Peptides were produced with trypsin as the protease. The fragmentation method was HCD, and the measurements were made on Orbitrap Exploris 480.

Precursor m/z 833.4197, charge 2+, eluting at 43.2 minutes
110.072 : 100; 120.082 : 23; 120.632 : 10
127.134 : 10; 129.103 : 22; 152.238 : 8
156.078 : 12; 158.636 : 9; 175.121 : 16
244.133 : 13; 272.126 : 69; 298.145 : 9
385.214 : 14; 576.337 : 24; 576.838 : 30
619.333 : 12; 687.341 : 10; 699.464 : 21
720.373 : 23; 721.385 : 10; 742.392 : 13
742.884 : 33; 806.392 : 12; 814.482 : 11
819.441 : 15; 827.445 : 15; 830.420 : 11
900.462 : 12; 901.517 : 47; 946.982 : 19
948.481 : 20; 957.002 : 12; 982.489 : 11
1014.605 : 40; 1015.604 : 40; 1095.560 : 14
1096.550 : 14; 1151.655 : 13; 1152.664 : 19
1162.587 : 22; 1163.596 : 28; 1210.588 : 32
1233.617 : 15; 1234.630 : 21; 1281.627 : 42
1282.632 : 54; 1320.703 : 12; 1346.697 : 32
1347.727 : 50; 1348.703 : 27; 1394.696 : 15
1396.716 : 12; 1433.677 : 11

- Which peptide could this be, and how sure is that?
  DGVIADFEVTEAMLR [very strong, 99%]

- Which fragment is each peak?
  175.12 [y1] | 619.33 [y5] | 720.37 [y6] | 819.44 [y7] | 948.48 [y8] | 1095.56 [y9] | 1210.59 [y10] | 1281.63 [y11] | 1394.70 [y12] | 272.13 [b3] | 385.21 [b4] | 244.13 [a3] | 120.08 [imm F] | 1282.63 [y11 isotope]
Likely interfering peptide: ATESIFRELDAIHLSDLLVQAR (3+), giving 814.48 [y7] | 901.52 [y8] | 1014.61 [y9] | 1162.59 [b10] | 1233.62 [b11]